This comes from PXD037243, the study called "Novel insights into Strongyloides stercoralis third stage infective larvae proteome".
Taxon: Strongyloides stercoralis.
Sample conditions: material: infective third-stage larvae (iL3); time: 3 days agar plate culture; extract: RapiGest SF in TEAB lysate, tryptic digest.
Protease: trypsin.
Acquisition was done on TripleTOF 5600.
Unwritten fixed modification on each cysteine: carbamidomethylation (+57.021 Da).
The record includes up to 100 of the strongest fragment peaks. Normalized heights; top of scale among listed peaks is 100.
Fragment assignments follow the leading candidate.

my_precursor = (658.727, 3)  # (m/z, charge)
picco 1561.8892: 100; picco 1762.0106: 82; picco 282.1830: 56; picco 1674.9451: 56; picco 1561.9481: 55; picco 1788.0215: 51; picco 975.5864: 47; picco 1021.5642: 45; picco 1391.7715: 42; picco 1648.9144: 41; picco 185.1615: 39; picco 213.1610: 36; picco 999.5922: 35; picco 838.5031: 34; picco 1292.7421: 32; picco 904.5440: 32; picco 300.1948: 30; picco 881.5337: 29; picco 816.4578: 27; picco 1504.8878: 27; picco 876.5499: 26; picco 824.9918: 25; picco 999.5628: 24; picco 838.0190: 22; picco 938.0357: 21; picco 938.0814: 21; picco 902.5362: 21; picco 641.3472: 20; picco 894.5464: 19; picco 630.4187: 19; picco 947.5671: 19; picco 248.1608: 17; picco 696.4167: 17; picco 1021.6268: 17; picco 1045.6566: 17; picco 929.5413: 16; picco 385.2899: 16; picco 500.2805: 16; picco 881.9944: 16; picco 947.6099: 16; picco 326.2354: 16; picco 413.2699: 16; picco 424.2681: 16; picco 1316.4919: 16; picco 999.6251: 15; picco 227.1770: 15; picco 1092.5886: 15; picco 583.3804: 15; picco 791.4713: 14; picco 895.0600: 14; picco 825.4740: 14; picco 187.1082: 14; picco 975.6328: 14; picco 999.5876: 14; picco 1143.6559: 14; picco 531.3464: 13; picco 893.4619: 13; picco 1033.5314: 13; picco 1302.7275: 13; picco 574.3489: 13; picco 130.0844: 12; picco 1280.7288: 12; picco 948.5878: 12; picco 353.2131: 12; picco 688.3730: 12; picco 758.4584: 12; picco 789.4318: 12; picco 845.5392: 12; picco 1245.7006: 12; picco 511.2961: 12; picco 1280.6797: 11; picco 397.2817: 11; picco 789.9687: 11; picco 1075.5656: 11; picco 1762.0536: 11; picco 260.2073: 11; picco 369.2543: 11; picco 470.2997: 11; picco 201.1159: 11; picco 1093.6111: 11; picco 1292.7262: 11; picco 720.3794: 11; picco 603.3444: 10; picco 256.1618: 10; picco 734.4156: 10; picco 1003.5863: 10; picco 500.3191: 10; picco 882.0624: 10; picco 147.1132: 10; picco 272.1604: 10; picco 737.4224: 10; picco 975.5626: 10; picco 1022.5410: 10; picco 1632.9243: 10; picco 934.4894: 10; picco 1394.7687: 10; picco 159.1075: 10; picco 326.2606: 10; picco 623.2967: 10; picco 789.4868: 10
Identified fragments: {"147.1132": "y1 +K", "248.1608": "y2 +T", "574.3489": "y5 +NVI", "816.4578": "y7 +QN", "929.5413": "y8 +L", "1143.6559": "y10 +DV", "1280.6797": "y11 +H", "1648.9144": "y15", "1762.0106": "y16 +I", "213.1610": "b2 +VL", "397.2817": "b4 +IA", "1045.6566": "b10", "130.0844": "y1-NH3", "185.1615": "a2"}
Likeliest peptide: VLIAAILHDVLQNNVITK, probability 0.99
Molecular formula: C90H156N24O25 | Calculated mass: 1973.1673 Da